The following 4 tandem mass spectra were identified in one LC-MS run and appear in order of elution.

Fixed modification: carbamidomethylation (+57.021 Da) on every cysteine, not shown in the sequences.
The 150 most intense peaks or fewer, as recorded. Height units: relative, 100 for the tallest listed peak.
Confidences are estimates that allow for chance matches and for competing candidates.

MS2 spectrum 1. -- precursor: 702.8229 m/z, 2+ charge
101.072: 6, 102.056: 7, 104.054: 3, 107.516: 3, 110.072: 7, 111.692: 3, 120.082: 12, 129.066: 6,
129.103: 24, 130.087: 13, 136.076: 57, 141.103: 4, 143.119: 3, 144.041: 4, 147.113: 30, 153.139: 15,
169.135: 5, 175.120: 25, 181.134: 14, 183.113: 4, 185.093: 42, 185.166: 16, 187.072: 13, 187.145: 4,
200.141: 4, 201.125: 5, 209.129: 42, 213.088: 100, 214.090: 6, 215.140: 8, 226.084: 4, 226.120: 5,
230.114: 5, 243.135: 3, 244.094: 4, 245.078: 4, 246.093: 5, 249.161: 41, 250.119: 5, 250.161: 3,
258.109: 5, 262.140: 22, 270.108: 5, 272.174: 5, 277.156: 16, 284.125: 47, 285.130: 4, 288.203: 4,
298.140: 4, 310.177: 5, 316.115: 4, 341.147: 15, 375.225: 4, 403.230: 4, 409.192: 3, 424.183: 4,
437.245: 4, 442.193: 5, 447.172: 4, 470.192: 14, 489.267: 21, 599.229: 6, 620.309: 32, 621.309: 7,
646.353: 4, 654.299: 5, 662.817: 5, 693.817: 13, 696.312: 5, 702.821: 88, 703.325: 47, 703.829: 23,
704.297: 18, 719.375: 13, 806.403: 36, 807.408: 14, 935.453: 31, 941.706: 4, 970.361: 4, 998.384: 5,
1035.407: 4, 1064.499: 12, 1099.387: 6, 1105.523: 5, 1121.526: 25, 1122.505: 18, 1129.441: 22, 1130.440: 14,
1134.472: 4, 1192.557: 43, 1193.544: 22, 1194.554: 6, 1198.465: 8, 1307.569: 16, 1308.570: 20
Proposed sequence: PN[Deamidated]AGEESVMNLDK
Confidence: very strong, 99%
Lower-ranked matches: none
Mods: deamidation on N2
Chemical formula: C57H93N15O24S
Taxon: Homo sapiens
Measured neutral mass: 1403.631 Da
Peak annotations: 101.072 is internal-AG-CO, 102.056 is imm. E, 104.054 is imm. M, 129.066 is internal-AG, 129.103 is y1-H2O, 130.087 is y1-NH3, 147.113 is y1, 185.093 is a2, 187.072 is internal-N[Deamidated]A, 213.088 is b2, 214.090 is b2 M+1, 244.094 is internal-N[Deamidated]AG, 246.093 is internal-MN, 258.109 is internal-AGE, 262.140 is y2, 284.125 is b3, 285.130 is b3 M+1, 316.115 is internal-GEE, 341.147 is b4, 375.225 is y3, 442.193 is a5, 470.192 is b5, 489.267 is y4, 599.229 is b6, 620.309 is y5, 621.309 is y5 M+1, 654.299 is y12^2, 693.817 is precursor-H2O^2, 702.821 is precursor^2, 703.325 is precursor^2 M+1, 703.829 is precursor^2 M+2, 719.375 is y6, 806.403 is y7, 807.408 is y7 M+1, 935.453 is y8, 1064.499 is y9, 1121.526 is y10, 1192.557 is y11, 1307.569 is y12, 1308.570 is y12 M+1

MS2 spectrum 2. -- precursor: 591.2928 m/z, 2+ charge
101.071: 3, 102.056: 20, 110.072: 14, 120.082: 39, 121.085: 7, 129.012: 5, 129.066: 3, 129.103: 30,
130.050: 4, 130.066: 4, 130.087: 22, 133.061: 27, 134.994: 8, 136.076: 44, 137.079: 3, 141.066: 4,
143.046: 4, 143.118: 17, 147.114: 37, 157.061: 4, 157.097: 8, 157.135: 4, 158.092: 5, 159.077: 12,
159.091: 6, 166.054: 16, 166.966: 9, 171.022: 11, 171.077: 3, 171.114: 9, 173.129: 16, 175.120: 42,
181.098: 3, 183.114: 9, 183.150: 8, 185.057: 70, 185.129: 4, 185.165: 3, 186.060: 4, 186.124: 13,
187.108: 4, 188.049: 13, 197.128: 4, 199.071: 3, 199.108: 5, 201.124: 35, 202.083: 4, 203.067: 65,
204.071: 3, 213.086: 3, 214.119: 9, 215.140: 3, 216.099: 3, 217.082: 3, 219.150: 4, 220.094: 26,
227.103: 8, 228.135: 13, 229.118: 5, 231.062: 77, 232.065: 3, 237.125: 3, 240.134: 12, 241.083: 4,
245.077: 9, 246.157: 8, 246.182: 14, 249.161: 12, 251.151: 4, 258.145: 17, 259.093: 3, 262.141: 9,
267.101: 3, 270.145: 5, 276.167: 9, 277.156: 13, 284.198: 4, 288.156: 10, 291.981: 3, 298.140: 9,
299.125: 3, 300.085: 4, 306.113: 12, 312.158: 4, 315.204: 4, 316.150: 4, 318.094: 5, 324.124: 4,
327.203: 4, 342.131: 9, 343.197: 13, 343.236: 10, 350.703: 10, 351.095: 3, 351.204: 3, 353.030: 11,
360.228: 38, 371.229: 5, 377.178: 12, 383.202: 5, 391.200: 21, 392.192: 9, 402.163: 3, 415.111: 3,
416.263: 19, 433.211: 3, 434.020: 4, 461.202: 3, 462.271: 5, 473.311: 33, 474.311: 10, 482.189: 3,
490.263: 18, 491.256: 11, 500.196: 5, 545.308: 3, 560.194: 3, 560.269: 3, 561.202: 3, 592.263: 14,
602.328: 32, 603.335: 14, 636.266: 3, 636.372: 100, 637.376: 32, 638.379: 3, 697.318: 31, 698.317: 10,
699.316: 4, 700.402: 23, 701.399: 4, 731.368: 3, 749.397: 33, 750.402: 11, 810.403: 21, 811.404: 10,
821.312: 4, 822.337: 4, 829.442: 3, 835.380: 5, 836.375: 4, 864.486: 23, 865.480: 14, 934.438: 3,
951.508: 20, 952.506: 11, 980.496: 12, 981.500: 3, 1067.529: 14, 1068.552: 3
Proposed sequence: DDSN[Deamidated]LYINVK
Confidence: very strong, 99%
Lower-ranked matches: none
Mods: deamidation on N4
Chemical formula: C51H80N12O20
Taxon: Homo sapiens
Measured neutral mass: 1180.571 Da
Peak annotations: 129.103 is y1-H2O, 130.087 is y1-NH3, 136.076 is imm. Y, 137.079 is imm. Y M+1, 147.114 is y1, 203.067 is a2, 204.071 is a2 M+1, 231.062 is b2, 232.065 is b2 M+1, 246.182 is y2, 298.140 is internal-SN[Deamidated]L-H2O, 300.085 is b3-H2O, 316.150 is internal-SN[Deamidated]L, 318.094 is b3, 327.203 is internal-INV, 343.197 is y3-NH3, 360.228 is y3, 391.200 is internal-YIN, 415.111 is b4-H2O, 473.311 is y4, 474.311 is y4 M+1, 636.372 is y5, 637.376 is y5 M+1, 638.379 is y5 M+2, 864.486 is y7, 951.508 is y8, 952.506 is y8 M+1

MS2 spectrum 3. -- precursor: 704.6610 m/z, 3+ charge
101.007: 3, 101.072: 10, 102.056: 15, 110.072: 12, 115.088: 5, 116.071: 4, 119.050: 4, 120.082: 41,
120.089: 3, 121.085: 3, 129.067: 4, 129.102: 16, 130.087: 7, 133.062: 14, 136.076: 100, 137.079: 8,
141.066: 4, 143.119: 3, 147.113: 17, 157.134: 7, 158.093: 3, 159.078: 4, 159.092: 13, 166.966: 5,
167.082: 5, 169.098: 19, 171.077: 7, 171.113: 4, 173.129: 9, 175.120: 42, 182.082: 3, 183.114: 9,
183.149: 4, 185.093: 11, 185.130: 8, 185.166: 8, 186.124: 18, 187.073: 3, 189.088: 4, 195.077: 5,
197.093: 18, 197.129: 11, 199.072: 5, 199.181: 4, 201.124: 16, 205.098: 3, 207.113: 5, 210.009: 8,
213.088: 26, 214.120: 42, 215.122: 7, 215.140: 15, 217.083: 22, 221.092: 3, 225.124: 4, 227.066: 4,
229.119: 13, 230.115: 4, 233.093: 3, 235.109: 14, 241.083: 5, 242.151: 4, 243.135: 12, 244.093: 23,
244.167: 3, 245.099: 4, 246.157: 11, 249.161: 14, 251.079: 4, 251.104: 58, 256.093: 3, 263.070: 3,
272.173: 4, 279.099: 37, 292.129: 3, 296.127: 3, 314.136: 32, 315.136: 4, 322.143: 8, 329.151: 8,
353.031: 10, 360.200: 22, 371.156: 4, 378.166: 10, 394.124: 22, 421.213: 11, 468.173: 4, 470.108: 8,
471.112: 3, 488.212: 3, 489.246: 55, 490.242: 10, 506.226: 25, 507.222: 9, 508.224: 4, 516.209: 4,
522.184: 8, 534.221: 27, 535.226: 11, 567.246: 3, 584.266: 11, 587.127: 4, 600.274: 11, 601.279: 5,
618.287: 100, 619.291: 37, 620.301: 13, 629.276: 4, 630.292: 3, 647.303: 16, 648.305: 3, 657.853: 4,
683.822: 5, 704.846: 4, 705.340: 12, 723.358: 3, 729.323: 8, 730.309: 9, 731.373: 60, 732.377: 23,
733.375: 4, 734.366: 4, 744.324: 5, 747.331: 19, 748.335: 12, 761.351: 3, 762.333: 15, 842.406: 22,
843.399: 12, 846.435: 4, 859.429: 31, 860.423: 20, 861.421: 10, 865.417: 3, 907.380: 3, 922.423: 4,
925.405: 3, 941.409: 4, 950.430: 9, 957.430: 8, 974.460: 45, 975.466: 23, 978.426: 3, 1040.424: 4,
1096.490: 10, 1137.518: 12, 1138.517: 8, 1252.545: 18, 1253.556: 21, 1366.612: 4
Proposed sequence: VNPDTGYIN[Deamidated]YDQLEENAR
Confidence: strong, 95%
Lower-ranked matches: none
Mods: deamidation on N9
Chemical formula: C90H134N24O35
Taxon: Homo sapiens
Measured neutral mass: 2110.961 Da
Peak annotations: 101.072 is imm. Q, 102.056 is imm. E, 136.076 is imm. Y, 137.079 is imm. Y M+1, 141.066 is internal-TG-H2O, 158.093 is y1-NH3, 159.078 is internal-TG, 175.120 is y1, 185.093 is internal-PD-CO, 186.124 is a2, 189.088 is internal-DT-CO, 197.093 is b2-NH3, 199.072 is internal-DT-H2O, 201.124 is internal-IN[Deamidated]-CO, 213.088 is internal-PD, 214.120 is b2, 215.122 is b2 M+1, 215.140 is internal-LE-CO, 217.083 is internal-DT, 221.092 is internal-GY, 225.124 is internal-LE-H2O, 229.119 is internal-IN[Deamidated], 242.151 is internal-QL, 243.135 is internal-LE, 244.093 is internal-DQ, 245.099 is internal-DQ M+1, 246.157 is y2, 251.104 is internal-N[Deamidated]Y-CO, 279.099 is internal-N[Deamidated]Y, 296.127 is internal-PDT-H2O, 314.136 is internal-PDT, 315.136 is internal-PDT M+1, 322.143 is internal-TGY, 360.200 is y3, 371.156 is internal-PDTG, 394.124 is internal-N[Deamidated]YD, 421.213 is y7-H2O^2, 489.246 is y4, 522.184 is internal-N[Deamidated]YDQ, 534.221 is internal-PDTGY, 535.226 is internal-PDTGY M+1, 567.246 is b6-NH3, 584.266 is b6, 600.274 is y5-H2O, 601.279 is y5-H2O M+1, 618.287 is y5, 619.291 is y5 M+1, 647.303 is internal-PDTGYI, 648.305 is internal-PDTGYI M+1, 729.323 is b7-H2O, 730.309 is b7-NH3, 731.373 is y6, 732.377 is y6 M+1, 733.375 is y6 M+2, 747.331 is b7, 748.335 is b7 M+1, 842.406 is b8-H2O, 843.399 is b8-NH3, 859.429 is y7, 941.409 is y16-NH3^2, 957.430 is b9-H2O, 974.460 is y8, 975.466 is y8 M+1, 1137.518 is y9, 1138.517 is y9 M+1, 1252.545 is y10, 1253.556 is b11

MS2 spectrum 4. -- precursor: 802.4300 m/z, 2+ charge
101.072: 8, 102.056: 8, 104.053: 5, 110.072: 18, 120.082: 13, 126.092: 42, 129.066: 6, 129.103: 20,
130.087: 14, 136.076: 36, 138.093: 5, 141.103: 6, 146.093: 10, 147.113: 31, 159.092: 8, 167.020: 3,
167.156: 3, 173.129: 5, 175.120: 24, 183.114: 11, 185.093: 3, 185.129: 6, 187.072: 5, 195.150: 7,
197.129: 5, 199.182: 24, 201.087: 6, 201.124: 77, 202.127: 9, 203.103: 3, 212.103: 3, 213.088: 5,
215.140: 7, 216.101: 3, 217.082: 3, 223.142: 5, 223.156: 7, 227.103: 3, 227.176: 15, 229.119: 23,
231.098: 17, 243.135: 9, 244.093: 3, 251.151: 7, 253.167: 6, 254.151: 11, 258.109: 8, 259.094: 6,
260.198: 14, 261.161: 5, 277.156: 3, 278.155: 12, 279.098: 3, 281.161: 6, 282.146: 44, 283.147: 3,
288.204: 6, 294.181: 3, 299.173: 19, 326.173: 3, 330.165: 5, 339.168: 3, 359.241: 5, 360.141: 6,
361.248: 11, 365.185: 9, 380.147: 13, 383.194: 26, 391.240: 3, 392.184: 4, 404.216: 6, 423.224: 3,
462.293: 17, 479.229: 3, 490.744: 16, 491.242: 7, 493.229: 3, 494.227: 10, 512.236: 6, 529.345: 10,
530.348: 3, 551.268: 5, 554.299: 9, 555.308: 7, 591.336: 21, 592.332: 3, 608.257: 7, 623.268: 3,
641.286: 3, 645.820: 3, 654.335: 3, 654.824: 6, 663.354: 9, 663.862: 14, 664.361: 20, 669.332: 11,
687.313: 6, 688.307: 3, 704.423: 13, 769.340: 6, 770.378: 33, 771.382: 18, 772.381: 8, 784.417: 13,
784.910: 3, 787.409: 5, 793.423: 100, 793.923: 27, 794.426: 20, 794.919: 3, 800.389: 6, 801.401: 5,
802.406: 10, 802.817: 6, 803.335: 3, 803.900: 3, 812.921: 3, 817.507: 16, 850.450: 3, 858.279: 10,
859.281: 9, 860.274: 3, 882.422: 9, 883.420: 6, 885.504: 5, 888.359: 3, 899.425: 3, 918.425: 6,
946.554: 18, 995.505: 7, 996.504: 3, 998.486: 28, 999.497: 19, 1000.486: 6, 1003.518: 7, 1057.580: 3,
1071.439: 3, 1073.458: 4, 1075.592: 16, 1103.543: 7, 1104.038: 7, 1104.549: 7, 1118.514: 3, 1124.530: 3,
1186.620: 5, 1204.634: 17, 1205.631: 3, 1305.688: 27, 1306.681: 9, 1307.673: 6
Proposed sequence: [Acetyl]-QKTEEELLETTLK
Confidence: strong, 90%
Lower-ranked matches: QK[Acetyl]TEEELLETTLK (very weak, 10%)
Mods: acetylation on the N-terminus
Chemical formula: C69H118N16O27
Taxon: Homo sapiens
Measured neutral mass: 1602.845 Da
Peak annotations, assuming the first: 101.072 is imm. Q, 102.056 is imm. E, 129.103 is y1-H2O, 130.087 is y1-NH3, 147.113 is y1, 260.198 is y2, 281.161 is b2-H2O, 282.146 is b2-NH3, 283.147 is b2-NH3 M+1, 299.173 is b2, 360.141 is internal-TEE, 361.248 is y3, 383.194 is b3-NH3, 462.293 is y4, 512.236 is b4-NH3, 591.336 is y5, 641.286 is b5-NH3, 704.423 is y6, 769.340 is b6-H2O, 793.423 is precursor-H2O^2, 793.923 is precursor-H2O^2 M+1, 794.426 is precursor-H2O^2 M+2, 817.507 is y7, 882.422 is b7-H2O, 883.420 is b7-H2O M+1, 946.554 is y8, 995.505 is b8-H2O, 996.504 is b8-H2O M+1, 1057.580 is y9-H2O, 1075.592 is y9, 1186.620 is y10-H2O, 1204.634 is y10, 1205.631 is y10 M+1, 1305.688 is y11, 1306.681 is y11 M+1

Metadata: Species: Homo sapiens. Sample conditions: method: Q Exactive, LC-MS/MS. Protease: trypsin. Fragmented by HCD.